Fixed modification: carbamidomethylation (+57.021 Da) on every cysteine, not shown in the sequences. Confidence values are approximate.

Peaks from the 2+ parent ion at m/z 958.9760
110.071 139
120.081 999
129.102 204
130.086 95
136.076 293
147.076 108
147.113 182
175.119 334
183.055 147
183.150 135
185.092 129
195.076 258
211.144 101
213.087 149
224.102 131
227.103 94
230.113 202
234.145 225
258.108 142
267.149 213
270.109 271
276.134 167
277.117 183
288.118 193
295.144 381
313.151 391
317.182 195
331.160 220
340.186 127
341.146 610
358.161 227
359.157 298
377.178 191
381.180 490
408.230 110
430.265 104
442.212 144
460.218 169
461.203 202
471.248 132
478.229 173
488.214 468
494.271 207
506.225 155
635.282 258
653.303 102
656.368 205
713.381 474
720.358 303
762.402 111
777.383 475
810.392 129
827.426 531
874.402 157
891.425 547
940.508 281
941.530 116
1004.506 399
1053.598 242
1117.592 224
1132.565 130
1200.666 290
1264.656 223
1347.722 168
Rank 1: ETGAFFFLINGPEIM[Oxidation]SK
Estimated probability: 99%
Also possible: none
Monoisotopic mass: 1915.9390 Da
Matched intensity: 72%
Backbone bonds with an ion: 13 of 16
Observed mass: 1915.937 Da
Specificity: one end was not made by the enzyme
Order not shown by the fragments: E1-G3, P12-E13
Fragment matches:
110.071 139 ?
120.081 999 imm F
129.102 204 y1-H2O
130.086 95 y1-NH3
136.076 293 ?
147.076 108 ?
147.113 182 y1
175.119 334 ?
183.055 147 ?
183.150 135 ?
185.092 129 ?
195.076 258 ?
211.144 101 ?
213.087 149 b2-H2O
224.102 131 ?
227.103 94 internal-PE
230.113 202 internal-TGA
234.145 225 y2
258.108 142 ?
267.149 213 internal-FF-CO
270.109 271 b3-H2O
276.134 167 internal-GAF
277.117 183 ?
288.118 193 b3
295.144 381 internal-FF
313.151 391 ?
317.182 195 y3-CH4SO
331.160 220 a4
340.186 127 internal-PEI
341.146 610 b4-H2O
358.161 227 ?
359.157 298 b4
377.178 191 ?
381.180 490 y3
408.230 110 internal-FFL
430.265 104 y4-CH4SO
442.212 144 internal-FFF
460.218 169 ?
461.203 202 ?
471.248 132 ?
478.229 173 a5
488.214 468 b5-H2O
494.271 207 y4
506.225 155 b5
635.282 258 b6-H2O
653.303 102 ?
656.368 205 ?
713.381 474 y7-CH4SO
720.358 303 y6
762.402 111 ?
777.383 475 y7
810.392 129 ?
827.426 531 y8-CH4SO
874.402 157 y8-NH3
891.425 547 y8
940.508 281 y9-CH4SO
941.530 116 ?
1004.506 399 y9
1053.598 242 y10-CH4SO
1117.592 224 y10
1132.565 130 ?
1200.666 290 y11-CH4SO
1264.656 223 y11
1347.722 168 ?

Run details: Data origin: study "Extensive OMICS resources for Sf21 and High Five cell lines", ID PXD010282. The study covers Spodoptera frugiperda and Trichoplusia ni. Conditions of this sample: strain: Sf21; material: cells; extract: tryptic peptides, high pH reversed-phase prefractionated; method: MaxQuant Andromeda peak list, HCD FTMS. The peptides result from digestion with trypsin. The software merged each recognised isotope cluster into one peak at charge 1.